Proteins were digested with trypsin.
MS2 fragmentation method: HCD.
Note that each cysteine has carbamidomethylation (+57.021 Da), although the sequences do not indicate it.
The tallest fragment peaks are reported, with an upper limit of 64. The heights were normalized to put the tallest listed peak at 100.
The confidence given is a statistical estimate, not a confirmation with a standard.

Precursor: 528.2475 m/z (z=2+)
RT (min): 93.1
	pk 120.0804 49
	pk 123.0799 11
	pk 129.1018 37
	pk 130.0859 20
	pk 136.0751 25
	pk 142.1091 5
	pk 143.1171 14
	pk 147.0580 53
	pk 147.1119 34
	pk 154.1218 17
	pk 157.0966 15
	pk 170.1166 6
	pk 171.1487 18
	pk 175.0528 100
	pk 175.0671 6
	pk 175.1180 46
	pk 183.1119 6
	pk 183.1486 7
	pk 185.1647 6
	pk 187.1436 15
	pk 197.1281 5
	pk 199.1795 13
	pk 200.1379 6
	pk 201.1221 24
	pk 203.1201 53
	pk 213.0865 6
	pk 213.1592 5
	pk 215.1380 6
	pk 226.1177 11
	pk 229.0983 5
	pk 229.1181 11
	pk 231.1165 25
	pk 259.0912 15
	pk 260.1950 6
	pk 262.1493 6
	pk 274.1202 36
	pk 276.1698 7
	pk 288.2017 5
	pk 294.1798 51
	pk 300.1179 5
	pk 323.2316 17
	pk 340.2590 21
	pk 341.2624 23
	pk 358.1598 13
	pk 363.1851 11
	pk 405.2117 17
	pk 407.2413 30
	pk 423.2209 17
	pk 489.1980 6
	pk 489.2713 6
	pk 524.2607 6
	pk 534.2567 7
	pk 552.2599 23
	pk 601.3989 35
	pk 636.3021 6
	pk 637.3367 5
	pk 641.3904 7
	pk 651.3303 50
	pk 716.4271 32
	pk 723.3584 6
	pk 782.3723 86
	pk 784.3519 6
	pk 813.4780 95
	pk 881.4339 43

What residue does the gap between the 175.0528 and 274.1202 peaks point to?
They sit 99.0674 apart, and that matches valine (V) (residue mass 99.0684).

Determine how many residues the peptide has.
It has 8 residues.

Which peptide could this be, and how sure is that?
1. [+43.0058]-MVMVEEFK 0.99

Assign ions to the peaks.
147.1119 y_1 | 294.1798 y_2 | 423.2209 y_3 | 552.2599 y_4 | 651.3303 y_5 | 782.3723 y_6 | 881.4339 y_7 | 175.0528 b_1 | 274.1202 b_2 | 129.1018 y_1-H2O | 130.0859 y_1-NH3 | 276.1698 y_2-H2O | 405.2117 y_3-H2O | 534.2567 y_4-H2O | 147.0580 a_1 | 201.1221 int VE-CO | 203.1201 int VM-CO | 229.1181 int VE | 231.1165 int VM | 259.0912 int EE | 358.1598 int VEE | 489.1980 int MVEE | 120.0804 imm(F)

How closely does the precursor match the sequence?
-2.2 ppm, based on a calculated m/z of 528.2486.